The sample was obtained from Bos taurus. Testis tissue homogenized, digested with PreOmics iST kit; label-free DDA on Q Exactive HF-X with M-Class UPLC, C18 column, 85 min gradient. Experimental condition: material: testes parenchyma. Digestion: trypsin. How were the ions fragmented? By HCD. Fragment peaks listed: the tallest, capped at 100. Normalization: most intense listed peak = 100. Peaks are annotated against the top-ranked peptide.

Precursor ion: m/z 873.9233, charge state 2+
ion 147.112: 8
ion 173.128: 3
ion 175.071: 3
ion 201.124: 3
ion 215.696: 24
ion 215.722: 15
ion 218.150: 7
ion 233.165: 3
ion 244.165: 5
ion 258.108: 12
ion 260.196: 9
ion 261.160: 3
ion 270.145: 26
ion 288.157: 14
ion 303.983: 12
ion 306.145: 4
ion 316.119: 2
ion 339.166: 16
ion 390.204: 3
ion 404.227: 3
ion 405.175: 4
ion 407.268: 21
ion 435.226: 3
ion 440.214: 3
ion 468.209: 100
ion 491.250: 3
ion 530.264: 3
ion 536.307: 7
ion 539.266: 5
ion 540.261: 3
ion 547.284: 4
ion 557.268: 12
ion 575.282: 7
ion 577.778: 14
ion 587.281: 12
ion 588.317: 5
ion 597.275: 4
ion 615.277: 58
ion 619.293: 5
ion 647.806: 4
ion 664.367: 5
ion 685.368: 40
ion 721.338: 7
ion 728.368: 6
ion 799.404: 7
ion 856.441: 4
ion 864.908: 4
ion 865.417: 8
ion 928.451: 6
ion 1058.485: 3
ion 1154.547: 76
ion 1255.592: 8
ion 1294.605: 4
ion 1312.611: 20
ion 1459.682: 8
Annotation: 1154.547 is y(10), 685.368 is y(6), 270.145 is b(3)-H2O, 1312.611 is y(12), 577.778 is y(10)^2, 288.157 is b(3), 147.112 is y(1), 1255.592 is y(11), 1459.682 is y(13), 865.417 is precursor-NH3^2, 575.282 is b(6)-H2O, 218.150 is y(2), 799.404 is y(7), 721.338 is y(13)-H2O^2, 928.451 is y(8), 588.317 is y(5), 619.293 is y(11)-H2O^2, 864.908 is precursor-H2O^2, 647.806 is y(12)-H2O^2, 1294.605 is y(12)-H2O, 306.145 is int(FGT), 175.071 is b(2), 201.124 is y(2)-NH3, 233.165 is int(IF-CO), 404.227 is y(3), 435.226 is b(4), 261.160 is int(IF)
Candidate: SSIFGTPEENPPSWAK
Chance of being right: 99%
PTMs: none | Molecular formula: C79H115N19O26 | Matched intensity: 46% | Bonds covered: 12 of 15 | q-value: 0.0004 | From protein: Jupiter microtubule associated homolog 1 (JPT1, Q3T0T5) | Location: 49-64 | Observed mass: 1745.832 Da | Cleavage: one end was not made by the enzyme